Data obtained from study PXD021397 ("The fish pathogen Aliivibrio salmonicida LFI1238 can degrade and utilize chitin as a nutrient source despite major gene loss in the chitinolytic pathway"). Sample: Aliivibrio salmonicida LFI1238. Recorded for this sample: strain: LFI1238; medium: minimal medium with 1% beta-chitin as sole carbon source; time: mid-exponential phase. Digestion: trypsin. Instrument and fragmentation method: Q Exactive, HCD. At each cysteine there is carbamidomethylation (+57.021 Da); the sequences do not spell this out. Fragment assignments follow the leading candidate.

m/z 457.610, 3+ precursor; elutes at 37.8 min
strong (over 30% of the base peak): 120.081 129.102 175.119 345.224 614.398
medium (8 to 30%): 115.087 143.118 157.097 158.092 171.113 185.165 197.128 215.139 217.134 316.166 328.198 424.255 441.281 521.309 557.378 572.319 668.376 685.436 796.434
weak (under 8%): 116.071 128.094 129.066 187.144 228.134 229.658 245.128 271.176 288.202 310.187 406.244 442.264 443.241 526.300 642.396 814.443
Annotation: immonium F 120.081, internal AG 129.066, internal GV-CO 129.102, internal IG-CO 143.118, internal GV 157.097, y1-NH3 158.092, internal IG 171.113, y1 175.119, a2 215.139, internal PF-CO 217.134, internal AGV 228.134, y4 2+ 229.658, internal PF 245.128, y2-NH3 271.176, y2 288.202, internal APF 316.166, y3-NH3 328.198, y3 345.224, b4-H2O 424.255, y4-NH3 441.281, b4 442.264, b5-H2O 521.309, y5 557.378, y6 614.398, b6-H2O 668.376, y7 685.436, b8-H2O 796.434, b8 814.443
Possible peptides:
  EIKAPFAGVIGIR | 99%
Formula: C64H107N17O16 | Calculated mass: 1369.8082 Da | Share of listed intensity explained: 85% | Cleavages seen: 8 of 12 | Protein: Multidrug transporter, HlyD family (VSAL_I0090, B6EP36) | Location: 165-177 | Order not fixed by the main ion series: E1-A4, P5-F6